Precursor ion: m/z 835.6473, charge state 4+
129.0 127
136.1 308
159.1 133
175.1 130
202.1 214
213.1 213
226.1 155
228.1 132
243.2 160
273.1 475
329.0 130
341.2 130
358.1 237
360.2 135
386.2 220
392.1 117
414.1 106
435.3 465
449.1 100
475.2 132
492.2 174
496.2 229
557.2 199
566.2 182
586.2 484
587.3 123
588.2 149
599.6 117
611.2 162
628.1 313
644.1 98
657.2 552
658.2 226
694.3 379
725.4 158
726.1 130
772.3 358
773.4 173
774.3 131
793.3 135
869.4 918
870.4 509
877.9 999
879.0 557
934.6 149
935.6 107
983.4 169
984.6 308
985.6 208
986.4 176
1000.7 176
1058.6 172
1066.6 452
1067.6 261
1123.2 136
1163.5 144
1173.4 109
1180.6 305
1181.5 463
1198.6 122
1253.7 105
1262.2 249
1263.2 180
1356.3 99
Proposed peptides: {"ASNLENSTYDLYTIPKDTDSQNPDAPEGKR": "confident, 99%"}
Formula: C141H219N39O55
Calculated mass: 3338.5539 Da
Matched intensity: 60%
Backbone bonds with an ion: 19 of 29
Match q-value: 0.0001
Stretches of unproven order: A1-S2, E5-N6, S7-T8, P15-D19, S20-Q21, P26-E27, G28-K29
Peak identities: 136.1 -> immonium Y | 159.1 -> b2 | 175.1 -> y1 | 273.1 -> b3 | 358.1 -> a4 | 360.2 -> y3 | 386.2 -> b4 | 435.3 -> y8++ | 492.2 -> y9++ | 586.2 -> y5 | 587.3 -> y5 isotope | 611.2 -> b6-H2O | 657.2 -> y6 | 658.2 -> y6 isotope | 772.3 -> y7 | 773.4 -> y7 isotope | 869.4 -> y8 | 870.4 -> y8 isotope | 877.9 -> y16++ | 934.6 -> y17++ | 983.4 -> y9 | 984.6 -> y18++ | 1066.6 -> y19++ | 1123.2 -> y20++ | 1180.6 -> y21++ | 1181.5 -> y11-NH3 | 1198.6 -> y11 | 1262.2 -> y22++ | 1356.3 -> y24++

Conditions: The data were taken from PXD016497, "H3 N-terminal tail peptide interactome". The biological material was derived from Xenopus laevis. The sample: material: egg extract; extract: biotinylated H3.3 N-terminal tail peptide pull-down, streptavidin beads. Digestion of the proteins employed trypsin. The measurements used Orbitrap Fusion as the mass spectrometer and HCD for fragmentation. Expect fragment mass errors of up to 0.5 m/z.